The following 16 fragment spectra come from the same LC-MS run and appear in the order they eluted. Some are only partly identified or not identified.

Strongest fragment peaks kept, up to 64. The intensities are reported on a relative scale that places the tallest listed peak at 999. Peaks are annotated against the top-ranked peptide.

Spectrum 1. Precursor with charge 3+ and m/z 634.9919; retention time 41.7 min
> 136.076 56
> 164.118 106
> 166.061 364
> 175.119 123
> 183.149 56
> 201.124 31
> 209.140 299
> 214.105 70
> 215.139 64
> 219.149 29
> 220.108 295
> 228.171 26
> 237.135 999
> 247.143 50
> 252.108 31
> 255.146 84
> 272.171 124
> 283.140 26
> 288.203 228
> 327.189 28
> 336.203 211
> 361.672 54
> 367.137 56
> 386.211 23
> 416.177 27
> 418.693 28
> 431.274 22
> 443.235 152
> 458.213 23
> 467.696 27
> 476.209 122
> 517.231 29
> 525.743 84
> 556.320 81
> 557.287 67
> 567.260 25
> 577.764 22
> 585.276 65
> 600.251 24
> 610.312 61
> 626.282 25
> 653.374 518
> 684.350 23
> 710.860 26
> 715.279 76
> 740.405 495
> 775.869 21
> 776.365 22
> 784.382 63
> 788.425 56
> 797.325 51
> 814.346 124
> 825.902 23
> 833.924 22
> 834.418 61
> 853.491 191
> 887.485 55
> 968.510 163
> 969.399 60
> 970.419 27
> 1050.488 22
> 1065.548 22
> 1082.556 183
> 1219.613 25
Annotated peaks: 175.119: y1 +R, 272.171: y2 +P, 386.211: y3 +N, 443.235: y4 +G, 556.320: y5 +L, 653.374: y6 +P, 327.189: y6 2+, 740.405: y7 +S, 853.491: y8 +I, 968.510: y9 +D, 1082.556: y10 +N, 1219.613: y11 +H, 610.312: y11 2+, 710.860: y13 2+ +SN, 784.382: y14 2+ +F, 833.924: y15 2+ +V, 237.135: b2 +VH, 336.203: b3 +V, 684.350: b6 +FSN, 1050.488: b9 +HND, 525.743: b9 2+, 255.146: y2-NH3, 1065.548: y10-NH3, 775.869: y14-NH3 2+, 517.231: b9-NH3 2+, 209.140: a2, 201.124: internal IS, 219.149: internal VF-CO, 247.143: internal VF, 252.108: internal NH, 367.137: internal HND, 776.365: y14-NH3 2+ iso1
Peptide: VHVFSNHNDISPLGNPR 75%
Precursor neutral mass: 1901.954 Da

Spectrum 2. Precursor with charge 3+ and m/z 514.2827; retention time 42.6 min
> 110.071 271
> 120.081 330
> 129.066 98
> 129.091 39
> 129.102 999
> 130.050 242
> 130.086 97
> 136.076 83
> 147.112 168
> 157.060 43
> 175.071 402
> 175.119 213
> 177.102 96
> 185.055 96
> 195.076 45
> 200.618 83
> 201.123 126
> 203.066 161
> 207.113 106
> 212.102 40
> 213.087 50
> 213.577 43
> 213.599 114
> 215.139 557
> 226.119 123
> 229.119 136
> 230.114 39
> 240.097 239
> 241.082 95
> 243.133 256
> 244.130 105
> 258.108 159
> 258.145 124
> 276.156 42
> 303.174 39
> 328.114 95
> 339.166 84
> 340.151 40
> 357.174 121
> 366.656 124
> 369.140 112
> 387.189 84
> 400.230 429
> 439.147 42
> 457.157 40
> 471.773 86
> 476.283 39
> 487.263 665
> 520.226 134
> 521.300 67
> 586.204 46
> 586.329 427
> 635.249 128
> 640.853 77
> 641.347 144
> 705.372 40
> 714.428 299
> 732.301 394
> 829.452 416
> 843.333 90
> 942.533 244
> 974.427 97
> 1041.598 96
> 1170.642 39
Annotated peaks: none made
Peptide: unassigned
Precursor neutral mass: 1539.826 Da

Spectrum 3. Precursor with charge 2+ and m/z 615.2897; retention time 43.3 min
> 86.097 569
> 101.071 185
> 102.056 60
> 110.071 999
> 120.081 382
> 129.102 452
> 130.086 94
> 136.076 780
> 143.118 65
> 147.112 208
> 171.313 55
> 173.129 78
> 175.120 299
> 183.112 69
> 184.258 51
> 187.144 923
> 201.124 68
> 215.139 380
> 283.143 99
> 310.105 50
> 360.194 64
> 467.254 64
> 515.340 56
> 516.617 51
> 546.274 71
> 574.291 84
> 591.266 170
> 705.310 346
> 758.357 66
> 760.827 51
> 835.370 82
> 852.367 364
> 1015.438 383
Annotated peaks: 175.120: y1 +R, 360.194: y3 +GQ, 591.266: y5 +GC(+71.04), 705.310: y6 +N, 852.367: y7 +F, 1015.438: y8 +Y, 215.139: b2 +TL, 187.144: a2, 86.097: imm(L/I), 101.071: imm(Q), 120.081: imm(F), 136.076: imm(Y)
Peptide: TLYFNGC(+71.04)GQR 70%
Precursor neutral mass: 1228.565 Da

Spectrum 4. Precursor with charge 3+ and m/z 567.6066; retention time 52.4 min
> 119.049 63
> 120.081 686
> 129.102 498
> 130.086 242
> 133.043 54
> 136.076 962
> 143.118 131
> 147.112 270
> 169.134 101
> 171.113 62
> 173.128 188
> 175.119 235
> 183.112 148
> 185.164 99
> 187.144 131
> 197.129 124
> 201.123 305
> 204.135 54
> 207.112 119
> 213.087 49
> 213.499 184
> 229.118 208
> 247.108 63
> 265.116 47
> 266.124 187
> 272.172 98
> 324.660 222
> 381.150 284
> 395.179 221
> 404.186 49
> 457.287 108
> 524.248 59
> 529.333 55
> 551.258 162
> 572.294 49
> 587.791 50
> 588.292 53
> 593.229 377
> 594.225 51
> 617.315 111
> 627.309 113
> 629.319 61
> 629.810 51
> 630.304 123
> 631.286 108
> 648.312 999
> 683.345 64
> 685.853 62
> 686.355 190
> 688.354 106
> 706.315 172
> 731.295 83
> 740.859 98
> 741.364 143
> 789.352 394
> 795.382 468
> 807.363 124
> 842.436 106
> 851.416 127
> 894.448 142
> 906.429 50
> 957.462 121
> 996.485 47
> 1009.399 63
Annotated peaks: 551.258: y4, 648.312: y5 +P, 324.660: y5 2+, 795.382: y6 +F, 894.448: y7 +V, 266.124: b2 +HQ, 381.150: b3 +D, 593.229: b5 +PD, 706.315: b6 +I, 807.363: b7 +T, 404.186: b7 2+, 906.429: b8 +V, 272.172: y2-H2O, 630.304: y5-H2O, 631.286: y5-NH3, 789.352: b7-H2O, 395.179: b7-H2O 2+, 173.128: internal TV-CO, 183.112: internal TV-H2O, 201.123: internal TV, 213.087: internal DP, 229.118: internal DI, 120.081: imm(F), 133.043: imm(C(cam))
Peptide: HQDPDITVFPTC(+57.02)TR(+14.02) 40%
Precursor neutral mass: 1699.798 Da

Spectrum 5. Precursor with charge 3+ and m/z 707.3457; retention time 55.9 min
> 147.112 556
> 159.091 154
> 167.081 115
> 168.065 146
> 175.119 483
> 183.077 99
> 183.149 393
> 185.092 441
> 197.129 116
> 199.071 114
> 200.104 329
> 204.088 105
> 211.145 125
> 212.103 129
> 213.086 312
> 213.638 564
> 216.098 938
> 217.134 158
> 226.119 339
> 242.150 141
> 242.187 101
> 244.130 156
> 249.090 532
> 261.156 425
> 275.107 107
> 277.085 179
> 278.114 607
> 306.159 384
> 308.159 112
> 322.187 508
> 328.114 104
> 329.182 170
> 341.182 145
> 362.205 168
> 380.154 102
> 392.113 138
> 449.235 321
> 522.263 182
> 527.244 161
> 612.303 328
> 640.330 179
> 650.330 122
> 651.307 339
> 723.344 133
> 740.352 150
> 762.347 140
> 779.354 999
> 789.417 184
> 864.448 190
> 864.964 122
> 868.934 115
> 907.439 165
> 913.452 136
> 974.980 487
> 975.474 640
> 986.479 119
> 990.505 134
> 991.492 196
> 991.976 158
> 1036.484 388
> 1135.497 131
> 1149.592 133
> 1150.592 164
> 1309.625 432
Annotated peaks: 147.112: y1 +K, 261.156: y2 +N, 362.205: y3 +T, 449.235: y4 +S, 612.303: y5 +Y, 740.352: y6 +Q, 864.448: y15 2+, 986.479: y17 2+ +ED, 277.085: b2 +M(+15.99)E, 392.113: b3 +D, 244.130: y2-NH3, 723.344: y6-NH3, 913.452: y16-NH3 2+, 213.086: b2-CH4SO, 328.114: b3-CH4SO, 1135.497: b10-H2O, 249.090: a2
Peptide: M(+15.99)EDASQYRGVLLQYSTNK isolated at M+1 99%
Bond coverage: 9 of 17
Source protein: Reelin (DPMN_131701, A0A9D4FR46)
Location: 2177-2194
Precursor neutral mass: 2119.015 Da (M+1 peak)
Stretches of unproven order: A4-L12

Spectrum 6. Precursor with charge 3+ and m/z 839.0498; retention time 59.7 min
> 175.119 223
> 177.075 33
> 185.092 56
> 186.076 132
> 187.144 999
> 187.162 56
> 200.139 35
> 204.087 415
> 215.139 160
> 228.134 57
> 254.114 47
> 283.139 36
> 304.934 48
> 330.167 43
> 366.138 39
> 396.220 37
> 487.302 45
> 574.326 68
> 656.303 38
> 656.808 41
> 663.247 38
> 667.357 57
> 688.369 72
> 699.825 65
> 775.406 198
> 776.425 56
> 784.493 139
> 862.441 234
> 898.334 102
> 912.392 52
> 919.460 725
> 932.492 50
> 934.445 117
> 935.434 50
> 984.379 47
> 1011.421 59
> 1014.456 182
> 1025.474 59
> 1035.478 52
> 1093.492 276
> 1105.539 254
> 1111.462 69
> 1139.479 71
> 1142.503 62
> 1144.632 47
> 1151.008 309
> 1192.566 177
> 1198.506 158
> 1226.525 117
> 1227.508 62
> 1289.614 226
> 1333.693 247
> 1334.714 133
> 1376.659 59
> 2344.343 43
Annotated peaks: none made
Peptide: unknown
Precursor neutral mass: 2514.128 Da

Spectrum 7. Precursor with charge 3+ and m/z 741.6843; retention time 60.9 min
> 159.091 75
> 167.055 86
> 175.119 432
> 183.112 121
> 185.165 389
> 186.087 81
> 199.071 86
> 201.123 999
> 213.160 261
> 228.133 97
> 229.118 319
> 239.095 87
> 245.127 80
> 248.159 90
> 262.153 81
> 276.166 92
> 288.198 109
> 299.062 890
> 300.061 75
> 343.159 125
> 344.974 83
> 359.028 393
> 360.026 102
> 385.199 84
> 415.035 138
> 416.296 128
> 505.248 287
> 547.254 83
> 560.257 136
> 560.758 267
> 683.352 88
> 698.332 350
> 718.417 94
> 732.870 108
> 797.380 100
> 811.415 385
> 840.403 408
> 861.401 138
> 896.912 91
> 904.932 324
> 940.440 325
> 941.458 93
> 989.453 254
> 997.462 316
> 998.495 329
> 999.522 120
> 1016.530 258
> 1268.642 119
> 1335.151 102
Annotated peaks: 175.119: y1 +R, 262.153: y2 +S, 840.403: y14 2+, 904.932: y15 2+ +E, 940.440: y16 2+ +A, 997.462: y17 2+ +N, 229.118: b2 +DL, 343.159: b3 +N, 245.127: y2-NH3, 201.123: a2
Peptide: DLNAESELC(+57.02)REDINTLSSR isolated at M+1 90%
Bond coverage: 6 of 18
Source protein: Fibrinogen C-terminal domain-containing protein (DPMN_145593, A0A9D4F710)
Location: 77-95
Precursor neutral mass: 2222.031 Da (M+1 peak)
Stretches of unproven order: D1-L2, S6-S17

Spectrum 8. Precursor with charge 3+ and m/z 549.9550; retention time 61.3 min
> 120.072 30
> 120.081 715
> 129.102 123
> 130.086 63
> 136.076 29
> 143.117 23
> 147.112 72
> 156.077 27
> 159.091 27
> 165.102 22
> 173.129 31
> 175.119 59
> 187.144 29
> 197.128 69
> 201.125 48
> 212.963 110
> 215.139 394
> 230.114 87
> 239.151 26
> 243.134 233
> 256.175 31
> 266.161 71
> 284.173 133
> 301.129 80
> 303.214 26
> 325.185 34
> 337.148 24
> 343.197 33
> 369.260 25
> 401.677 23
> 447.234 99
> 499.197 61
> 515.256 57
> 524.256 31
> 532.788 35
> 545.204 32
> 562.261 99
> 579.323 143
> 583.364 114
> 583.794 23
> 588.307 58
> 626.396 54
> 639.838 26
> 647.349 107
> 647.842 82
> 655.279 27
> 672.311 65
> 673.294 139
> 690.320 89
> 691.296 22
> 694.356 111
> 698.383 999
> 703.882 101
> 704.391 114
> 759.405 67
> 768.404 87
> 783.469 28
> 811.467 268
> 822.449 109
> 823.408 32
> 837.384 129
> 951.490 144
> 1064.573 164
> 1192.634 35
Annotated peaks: 147.112: y1 +K, 284.173: y2 +H, 447.234: y3 +Y, 562.261: y4 +N(+0.98), 690.320: y5 +Q, 837.384: y6 +F, 256.175: b2 +VR, 369.260: b3 +L, 698.383: b6 +VDD, 811.467: b7 +L, 129.102: y1-H2O, 130.086: y1-NH3, 266.161: y2-H2O, 673.294: y5-NH3, 337.148: y5-NH3 2+, 239.151: b2-NH3, 120.081: b2-NH3 2+, 783.469: a7, 301.129: internal YH, 136.076: imm(Y)
Peptide: VRLVDDLFQN(+0.98)YHK 99%
Bond coverage: 9 of 12
Source protein: Neurotransmitter-gated ion-channel ligand-binding domain-containing protein (DPMN_084152, A0A9D3YCL8)
Location: 24-36
Precursor neutral mass: 1646.843 Da
Stretches of unproven order: V1-R2, V4-D6

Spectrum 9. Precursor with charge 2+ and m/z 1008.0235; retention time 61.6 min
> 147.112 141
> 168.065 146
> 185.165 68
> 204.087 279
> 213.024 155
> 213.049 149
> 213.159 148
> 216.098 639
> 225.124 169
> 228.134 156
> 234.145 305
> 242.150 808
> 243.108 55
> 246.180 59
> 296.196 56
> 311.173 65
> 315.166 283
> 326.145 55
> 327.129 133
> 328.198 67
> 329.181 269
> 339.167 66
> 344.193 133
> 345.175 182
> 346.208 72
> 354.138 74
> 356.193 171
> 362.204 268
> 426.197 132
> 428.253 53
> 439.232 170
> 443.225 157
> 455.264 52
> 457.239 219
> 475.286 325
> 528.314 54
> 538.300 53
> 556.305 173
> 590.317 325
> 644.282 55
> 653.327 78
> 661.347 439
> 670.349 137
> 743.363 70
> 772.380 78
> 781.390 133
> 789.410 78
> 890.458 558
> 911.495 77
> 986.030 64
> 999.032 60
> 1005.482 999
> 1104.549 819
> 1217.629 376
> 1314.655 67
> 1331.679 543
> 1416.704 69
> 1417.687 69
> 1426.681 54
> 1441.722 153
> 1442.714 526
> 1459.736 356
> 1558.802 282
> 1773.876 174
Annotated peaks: 147.112: y1 +K, 234.145: y2 +S, 362.204: y3 +Q, 475.286: y4 +L, 1331.679: y12, 1459.736: y13 +Q, 1558.802: y14 +V, 1773.876: y16 +SQ, 242.150: b2 +LQ, 329.181: b3 +S, 457.239: b4 +Q, 556.305: b5 +V, 344.193: y3-H2O, 345.175: y3-NH3, 1314.655: y12-NH3, 1441.722: y13-H2O, 1442.714: y13-NH3, 225.124: b2-NH3, 311.173: b3-H2O, 439.232: b4-H2O, 538.300: b5-H2O, 528.314: a5, 999.032: parent-H2O 2+, 185.165: internal LV-CO, 213.159: internal LV, 216.098: internal QS, 228.134: internal QV, 315.166: internal SQV, 356.193: internal QVQ, 443.225: internal QSQV
Peptide: LQSQVQTLVDTQ(-17.03)ESLQSK 65%
Precursor neutral mass: 2014.032 Da

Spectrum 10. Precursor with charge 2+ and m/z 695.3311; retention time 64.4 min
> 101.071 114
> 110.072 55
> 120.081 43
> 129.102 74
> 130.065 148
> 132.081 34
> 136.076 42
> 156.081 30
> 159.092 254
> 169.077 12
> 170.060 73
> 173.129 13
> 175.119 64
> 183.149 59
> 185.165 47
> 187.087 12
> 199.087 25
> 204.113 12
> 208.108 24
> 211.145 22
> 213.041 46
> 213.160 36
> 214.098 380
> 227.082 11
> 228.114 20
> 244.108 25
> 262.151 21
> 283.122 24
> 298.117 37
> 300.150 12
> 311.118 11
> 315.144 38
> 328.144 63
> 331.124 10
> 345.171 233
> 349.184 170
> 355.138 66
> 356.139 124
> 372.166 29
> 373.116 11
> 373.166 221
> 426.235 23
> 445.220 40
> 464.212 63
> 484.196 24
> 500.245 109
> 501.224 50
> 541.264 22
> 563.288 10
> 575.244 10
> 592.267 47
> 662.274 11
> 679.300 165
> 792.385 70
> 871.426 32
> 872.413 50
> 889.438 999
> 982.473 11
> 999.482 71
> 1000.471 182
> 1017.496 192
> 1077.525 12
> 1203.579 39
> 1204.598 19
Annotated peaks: 175.119: y1 +R, 262.151: y2 +S, 349.184: y3 +S, 464.212: y4 +D, 592.267: y5 +Q, 679.300: y6 +S, 792.385: y7 +L, 889.438: y8 +P, 445.220: y8 2+, 1017.496: y9 +Q, 1203.579: y10 +W, 373.166: b2 +WW, 501.224: b3 +Q, 575.244: y5-NH3, 662.274: y6-NH3, 871.426: y8-H2O, 872.413: y8-NH3, 999.482: y9-H2O, 1000.471: y9-NH3, 500.245: y9-H2O 2+, 484.196: b3-NH3, 345.171: a2, 183.149: internal PL-CO, 211.145: internal PL, 315.144: internal WQ, 331.124: internal SQD, 426.235: internal QPLS, 541.264: internal PLSQD, 101.071: imm(Q), 159.092: imm(W)
Peptide: WWQPLSQDSSR 75%
Precursor neutral mass: 1388.648 Da

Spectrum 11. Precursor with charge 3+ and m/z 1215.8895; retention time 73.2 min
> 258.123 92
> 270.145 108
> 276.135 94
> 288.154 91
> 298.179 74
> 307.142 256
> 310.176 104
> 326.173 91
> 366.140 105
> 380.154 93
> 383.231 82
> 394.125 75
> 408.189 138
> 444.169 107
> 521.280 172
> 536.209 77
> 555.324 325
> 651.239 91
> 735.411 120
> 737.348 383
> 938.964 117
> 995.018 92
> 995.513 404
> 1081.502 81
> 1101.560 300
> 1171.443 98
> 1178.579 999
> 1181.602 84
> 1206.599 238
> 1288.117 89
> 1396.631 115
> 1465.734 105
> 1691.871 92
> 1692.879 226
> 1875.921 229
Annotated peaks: 307.142: y2 +C(+57.02)K, 408.189: y3 +T, 521.280: y4 +L, 735.411: y6 +IT, 1081.502: y10, 1178.579: y11 +P, 276.135: b2 +QF, 258.123: b2-H2O, 536.209: b4-H2O, 651.239: b5-H2O, 394.125: internal YDD
Peptide: QFYDDGETISITDRNC(+57.02)ETGYVPSSGDITLTC(+57.02)K isolated at M+3 55%
Precursor neutral mass: 3644.647 Da (M+3 peak)

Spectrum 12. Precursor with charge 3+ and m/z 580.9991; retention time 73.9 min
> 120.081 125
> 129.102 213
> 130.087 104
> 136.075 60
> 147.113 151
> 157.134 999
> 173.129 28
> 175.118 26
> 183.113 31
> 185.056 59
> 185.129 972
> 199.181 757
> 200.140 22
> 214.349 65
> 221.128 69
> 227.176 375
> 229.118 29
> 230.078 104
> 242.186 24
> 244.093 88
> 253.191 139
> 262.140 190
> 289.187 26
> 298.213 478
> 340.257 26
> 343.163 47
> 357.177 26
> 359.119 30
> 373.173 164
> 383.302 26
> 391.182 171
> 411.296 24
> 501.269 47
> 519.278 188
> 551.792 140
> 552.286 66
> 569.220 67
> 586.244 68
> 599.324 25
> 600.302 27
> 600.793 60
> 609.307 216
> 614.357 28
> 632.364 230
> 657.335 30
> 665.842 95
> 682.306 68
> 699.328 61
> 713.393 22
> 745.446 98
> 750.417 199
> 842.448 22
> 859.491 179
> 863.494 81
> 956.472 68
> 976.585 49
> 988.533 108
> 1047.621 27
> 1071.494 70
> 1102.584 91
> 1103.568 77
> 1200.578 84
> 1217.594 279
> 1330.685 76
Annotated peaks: 147.113: y1 +K, 262.140: y2 +D, 391.182: y3 +E, 519.278: y4 +K, 632.364: y5 +L, 745.446: y6 +I, 859.491: y7 +N, 988.533: y8 +E, 1102.584: y9 +N, 551.792: y9 2+, 1217.594: y10 +N(+0.98), 609.307: y10 2+, 1330.685: y11 +L, 665.842: y11 2+, 185.129: b2 +AL, 298.213: b3 +L, 411.296: b4 +L, 129.102: y1-H2O, 130.087: y1-NH3, 373.173: y3-H2O, 501.269: y4-H2O, 614.357: y5-H2O, 1200.578: y10-NH3, 600.302: y10-H2O 2+, 600.793: y10-NH3 2+, 657.335: y11-NH3 2+, 157.134: a2, 383.302: a4, 199.181: internal LL-CO, 227.176: internal LL, 229.118: internal LN(+0.98), 230.078: internal N(+0.98)N, 242.186: internal LK, 244.093: internal NE, 340.257: internal LLL, 343.163: internal LN(+0.98)N, 357.177: internal ENI, 359.119: internal N(+0.98)NE
Peptide: ALLLLN(+0.98)NENILKEDK 60%; alternatively ALLLLNN(+0.98)ENILKEDK 40%
Source protein: Uncharacterized protein (DPMN_187041, A0A9D4I8P9)
Location: 580-594
Precursor neutral mass: 1739.975 Da

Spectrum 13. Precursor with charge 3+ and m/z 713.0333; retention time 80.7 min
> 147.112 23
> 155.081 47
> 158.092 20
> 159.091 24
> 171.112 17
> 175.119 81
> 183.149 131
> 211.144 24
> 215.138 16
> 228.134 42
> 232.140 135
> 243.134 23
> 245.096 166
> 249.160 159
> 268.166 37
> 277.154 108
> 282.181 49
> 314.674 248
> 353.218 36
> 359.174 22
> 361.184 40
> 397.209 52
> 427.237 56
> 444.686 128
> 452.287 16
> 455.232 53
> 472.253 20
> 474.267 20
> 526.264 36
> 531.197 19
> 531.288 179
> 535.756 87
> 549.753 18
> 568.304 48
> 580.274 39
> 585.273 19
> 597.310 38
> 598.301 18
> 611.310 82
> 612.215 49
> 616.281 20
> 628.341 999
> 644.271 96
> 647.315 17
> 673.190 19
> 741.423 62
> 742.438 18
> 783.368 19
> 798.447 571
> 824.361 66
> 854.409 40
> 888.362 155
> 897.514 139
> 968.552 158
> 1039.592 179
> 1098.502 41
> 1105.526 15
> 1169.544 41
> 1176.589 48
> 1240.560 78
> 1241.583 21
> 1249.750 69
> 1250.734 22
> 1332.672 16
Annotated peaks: none made
Peptide: not identified
Precursor neutral mass: 2136.078 Da

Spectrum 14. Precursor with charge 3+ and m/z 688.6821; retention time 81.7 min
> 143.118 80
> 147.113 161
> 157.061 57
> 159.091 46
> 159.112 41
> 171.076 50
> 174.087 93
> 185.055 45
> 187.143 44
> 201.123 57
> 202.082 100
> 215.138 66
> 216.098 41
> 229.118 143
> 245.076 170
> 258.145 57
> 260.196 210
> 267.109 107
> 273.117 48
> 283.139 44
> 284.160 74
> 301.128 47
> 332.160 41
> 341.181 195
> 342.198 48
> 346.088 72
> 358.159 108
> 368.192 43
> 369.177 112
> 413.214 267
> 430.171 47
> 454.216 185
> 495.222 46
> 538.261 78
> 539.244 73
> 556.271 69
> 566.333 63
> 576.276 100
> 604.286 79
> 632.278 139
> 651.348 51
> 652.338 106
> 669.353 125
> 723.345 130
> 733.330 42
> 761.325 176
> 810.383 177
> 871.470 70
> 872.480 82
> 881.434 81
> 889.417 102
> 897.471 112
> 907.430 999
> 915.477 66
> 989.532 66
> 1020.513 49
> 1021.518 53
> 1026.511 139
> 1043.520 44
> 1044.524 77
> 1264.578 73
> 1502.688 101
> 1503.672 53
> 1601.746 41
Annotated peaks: 147.113: y1 +K, 413.214: y3 +HE, 576.276: y4 +Y, 723.345: y5 +F, 810.383: y6 +S, 907.430: y7 +P, 454.216: y7 2+, 1020.513: y8 +I, 1264.578: y10 +DE, 216.098: b2 +QS, 273.117: b3 +G, 915.477: b9, 1044.524: b10 +E, 258.145: y2-H2O, 889.417: y7-H2O, 368.192: b4-H2O, 369.177: b4-NH3, 556.271: b6-H2O, 669.353: b7-H2O, 897.471: b9-H2O, 1026.511: b10-H2O, 187.143: internal TL-CO, 201.123: internal IS, 215.138: internal TL, 229.118: internal LD, 245.076: internal DE, 267.109: internal HE, 301.128: internal YH, 332.160: internal PSF, 358.159: internal LDE, 430.171: internal YHE, 495.222: internal PSFY, 632.278: internal PSFYH, 761.325: internal PSFYHE, 1021.518: y8 iso1
Peptide: QSGISTLLDEIPSFYHEK 75%
Precursor neutral mass: 2063.024 Da

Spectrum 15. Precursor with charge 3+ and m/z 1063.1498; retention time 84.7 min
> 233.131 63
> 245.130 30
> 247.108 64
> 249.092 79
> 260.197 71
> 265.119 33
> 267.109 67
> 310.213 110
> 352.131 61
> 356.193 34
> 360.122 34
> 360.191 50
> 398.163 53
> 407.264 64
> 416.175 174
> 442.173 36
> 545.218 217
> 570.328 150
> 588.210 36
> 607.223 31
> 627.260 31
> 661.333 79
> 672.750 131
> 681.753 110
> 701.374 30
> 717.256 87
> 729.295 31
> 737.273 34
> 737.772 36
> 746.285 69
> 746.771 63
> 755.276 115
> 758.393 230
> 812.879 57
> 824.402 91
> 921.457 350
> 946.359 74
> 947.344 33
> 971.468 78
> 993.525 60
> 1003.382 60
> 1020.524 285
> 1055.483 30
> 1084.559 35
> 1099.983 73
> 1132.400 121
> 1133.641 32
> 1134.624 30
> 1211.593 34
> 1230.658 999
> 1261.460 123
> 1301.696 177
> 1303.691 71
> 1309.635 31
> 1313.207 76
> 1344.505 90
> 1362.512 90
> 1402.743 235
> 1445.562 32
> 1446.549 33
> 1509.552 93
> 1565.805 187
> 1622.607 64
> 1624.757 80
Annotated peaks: 260.197: y2 +LK, 407.264: y3 +F, 570.328: y4 +Y, 701.374: y5 +M, 758.393: y6 +G, 921.457: y7 +Y, 1020.524: y8 +V, 1230.658: y10 +PI, 1301.696: y11 +A, 1402.743: y12 +T, 1565.805: y13 +Y, 947.344: b8, 1261.460: b11 +GEQ, 1362.512: b12 +T, 1509.552: b13 +M(+15.99), 1344.505: b12-H2O, 247.108: internal YT-H2O, 249.092: internal TM(+15.99), 265.119: internal YT, 310.213: internal PIV, 352.131: internal YGM, 416.175: internal GEQT, 661.333: internal PIVYGM
Peptide: MFN(-17.03)EPQGC(+57.02)GEQTM(+15.99)IYTAPIVYGMYFLK 40%; alternatively MFNEPQGC(+57.02)GEQ(-17.03)TM(+15.99)IYTAPIVYGMYFLK 20%; alternatively MFNEPQ(-17.03)GC(+57.02)GEQTM(+15.99)IYTAPIVYGMYFLK 10%
Precursor neutral mass: 3186.428 Da

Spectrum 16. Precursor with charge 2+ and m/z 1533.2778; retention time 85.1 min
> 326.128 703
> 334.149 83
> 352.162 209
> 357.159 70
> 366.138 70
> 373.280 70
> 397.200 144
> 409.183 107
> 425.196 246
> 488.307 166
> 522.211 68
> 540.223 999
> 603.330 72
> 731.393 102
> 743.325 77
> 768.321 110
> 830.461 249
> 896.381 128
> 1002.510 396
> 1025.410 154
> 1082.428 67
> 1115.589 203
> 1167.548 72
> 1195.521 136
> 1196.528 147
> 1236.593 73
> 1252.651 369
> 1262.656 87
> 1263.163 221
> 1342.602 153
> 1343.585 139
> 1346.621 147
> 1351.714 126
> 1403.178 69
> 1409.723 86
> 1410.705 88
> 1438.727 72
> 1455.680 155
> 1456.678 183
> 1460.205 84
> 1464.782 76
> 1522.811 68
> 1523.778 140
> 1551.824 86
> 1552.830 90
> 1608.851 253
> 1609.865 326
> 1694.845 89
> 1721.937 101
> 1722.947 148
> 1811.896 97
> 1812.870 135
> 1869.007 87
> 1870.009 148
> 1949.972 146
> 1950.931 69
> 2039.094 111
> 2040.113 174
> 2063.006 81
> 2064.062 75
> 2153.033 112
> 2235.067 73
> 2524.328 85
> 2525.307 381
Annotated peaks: 373.280: y3 +ILK, 488.307: y4 +D, 603.330: y5 +D, 731.393: y6 +Q, 830.461: y7 +V, 1002.510: y9 +GD, 1115.589: y10 +I, 1252.651: y11 +H, 1351.714: y12 +V, 1464.782: y13 +L, 1551.824: y14 +S, 1608.851: y15 +G, 1721.937: y16 +I, 1869.007: y17 +F, 2039.094: y19 +GL, 2524.328: y23, 1262.656: y23 2+, 326.128: b3 +MGH, 425.196: b4 +V, 540.223: b5 +D, 768.321: b7 +PM, 896.381: b8 +Q, 1025.410: b9 +E, 1082.428: b10 +G, 1195.521: b11 +L, 1342.602: b12 +F, 1455.680: b13 +I, 1811.896: b17, 522.211: b5-H2O, 397.200: a4, 1523.778: parent-NH3 2+, 352.162: internal HVD, 357.159: internal PMQ, 409.183: internal GHVD, 1196.528: b11 iso1, 1263.163: y23 2+ iso1, 1456.678: b13 iso1, 1552.830: y14 iso1, 1609.865: y15 iso1, 1722.947: y16 iso1, 1870.009: y17 iso1, 2040.113: y19 iso1
Peptide: MGHVDPMQEGLFIGSLVHIGDVQDDILK isolated at M+2 98%
Bond coverage: 21 of 27
Source protein: Vitellogenin domain-containing protein (DPMN_192633, A0A9D4BFA6)
Location: 416-443
Precursor neutral mass: 3064.541 Da (M+2 peak)
Stretches of unproven order: M1-H3, P6-M7, G20-D21, I26-K28

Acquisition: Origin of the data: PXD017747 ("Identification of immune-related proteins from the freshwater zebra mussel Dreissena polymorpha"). The sample derives from Dreissena polymorpha. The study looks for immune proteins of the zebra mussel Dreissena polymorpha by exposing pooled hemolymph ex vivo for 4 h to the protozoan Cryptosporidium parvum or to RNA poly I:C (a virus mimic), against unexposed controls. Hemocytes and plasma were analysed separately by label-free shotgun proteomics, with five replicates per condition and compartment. Proteolysis was carried out with trypsin. What were the spectra measured on? Q Exactive HF.